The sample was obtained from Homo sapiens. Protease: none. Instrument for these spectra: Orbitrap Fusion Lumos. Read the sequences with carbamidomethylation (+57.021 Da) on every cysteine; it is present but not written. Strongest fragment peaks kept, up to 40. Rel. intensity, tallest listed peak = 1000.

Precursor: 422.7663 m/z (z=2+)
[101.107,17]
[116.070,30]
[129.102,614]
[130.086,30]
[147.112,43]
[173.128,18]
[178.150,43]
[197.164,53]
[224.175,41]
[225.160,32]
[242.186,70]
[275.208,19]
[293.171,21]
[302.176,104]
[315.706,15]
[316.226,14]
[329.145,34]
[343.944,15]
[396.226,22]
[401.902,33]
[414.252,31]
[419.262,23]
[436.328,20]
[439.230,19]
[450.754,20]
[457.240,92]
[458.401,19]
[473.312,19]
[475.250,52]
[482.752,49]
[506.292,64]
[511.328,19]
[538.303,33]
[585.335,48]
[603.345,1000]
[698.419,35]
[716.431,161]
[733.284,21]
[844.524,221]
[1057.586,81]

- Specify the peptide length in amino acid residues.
  8 residues in total.

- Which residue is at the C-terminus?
  Lysine, K.

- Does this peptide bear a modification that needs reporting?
  Nope.

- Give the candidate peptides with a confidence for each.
  KLPSGSKK - 99%

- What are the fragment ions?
  101.107,a1
129.102,y1-H2O
130.086,y1-NH3
147.112,y1
224.175,b2-H2O
225.160,b2-NH3
242.186,b2
275.208,y2
293.171,y6-H2O++
302.176,y6++
329.145,PSGS internal
414.252,prec-NH3++
419.262,y4
457.240,PSGSK internal
506.292,y5
585.335,y6-H2O
603.345,y6
698.419,b7
716.431,y7
844.524,prec

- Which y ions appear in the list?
  y1, y2, y4, y5, y6 and y7.

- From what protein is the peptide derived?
  Large ribosomal subunit protein uL2 (RPL8, P62917), residues 149 to 156.

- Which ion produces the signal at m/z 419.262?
  m/z 419.262 is y4: the last 4 residues (GSKK), charge 1+.

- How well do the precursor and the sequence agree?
  Theoretical m/z 422.7662; mass error +0.3 ppm.